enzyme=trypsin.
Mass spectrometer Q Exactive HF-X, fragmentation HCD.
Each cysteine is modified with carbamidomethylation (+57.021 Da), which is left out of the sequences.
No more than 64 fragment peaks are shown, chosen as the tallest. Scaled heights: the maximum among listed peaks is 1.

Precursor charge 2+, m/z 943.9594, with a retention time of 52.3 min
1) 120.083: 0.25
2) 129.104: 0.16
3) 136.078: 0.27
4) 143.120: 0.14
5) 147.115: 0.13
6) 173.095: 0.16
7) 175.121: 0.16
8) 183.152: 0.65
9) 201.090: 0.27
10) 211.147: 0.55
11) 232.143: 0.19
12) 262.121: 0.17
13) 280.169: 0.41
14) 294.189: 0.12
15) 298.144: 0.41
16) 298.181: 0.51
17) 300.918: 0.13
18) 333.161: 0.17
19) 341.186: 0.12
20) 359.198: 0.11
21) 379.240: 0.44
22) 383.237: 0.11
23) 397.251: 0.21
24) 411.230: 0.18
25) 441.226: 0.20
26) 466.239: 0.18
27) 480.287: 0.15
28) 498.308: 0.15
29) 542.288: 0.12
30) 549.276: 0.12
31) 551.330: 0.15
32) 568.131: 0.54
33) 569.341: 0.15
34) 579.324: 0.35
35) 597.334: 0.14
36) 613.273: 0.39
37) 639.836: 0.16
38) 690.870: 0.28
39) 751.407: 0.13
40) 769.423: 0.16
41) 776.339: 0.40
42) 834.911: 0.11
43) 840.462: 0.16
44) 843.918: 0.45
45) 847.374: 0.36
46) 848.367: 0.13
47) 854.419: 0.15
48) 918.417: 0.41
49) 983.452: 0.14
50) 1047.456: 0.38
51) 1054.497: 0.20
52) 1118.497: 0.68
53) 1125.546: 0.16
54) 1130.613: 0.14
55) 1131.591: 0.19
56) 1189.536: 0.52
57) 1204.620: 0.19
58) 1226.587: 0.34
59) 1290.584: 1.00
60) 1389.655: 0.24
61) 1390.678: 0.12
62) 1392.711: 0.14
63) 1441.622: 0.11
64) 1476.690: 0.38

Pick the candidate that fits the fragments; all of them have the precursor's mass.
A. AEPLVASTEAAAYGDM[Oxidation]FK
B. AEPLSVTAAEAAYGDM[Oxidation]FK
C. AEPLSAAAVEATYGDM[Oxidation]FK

B
Count of matched b and y ions: 12 for A, 18 for B and 9 for C.

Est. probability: 99%
Peak assignments:
Imm-F 120.083
y1-H2O+ 129.104
Imm-Y 136.078
y1+ 147.115
a2+ 173.095
int PL-CO 183.152
b2+ 201.090
int PL 211.147
int PLS-H2O 280.169
y2+ 294.189
b3+ 298.144
int PLS 298.181
int SVTA 359.198
a4+ 383.237
int PLSV 397.251
b4+ 411.230
y3+ 441.226
y5-CH4SO+ 549.276
a6+ 569.341
b6-H2O+ 579.324
b6+ 597.334
y5+ 613.273
b8-H2O+ 751.407
b8+ 769.423
y6+ 776.339
y16-H2O++ 834.911
b9+ 840.462
y16++ 843.918
y7+ 847.374
y8-CH4SO+ 854.419
y8+ 918.417
y9+ 1047.456
y10-CH4SO+ 1054.497
y10+ 1118.497
y11+ 1189.536
y12-CH4SO+ 1226.587
y12+ 1290.584
y13+ 1389.655
y14+ 1476.690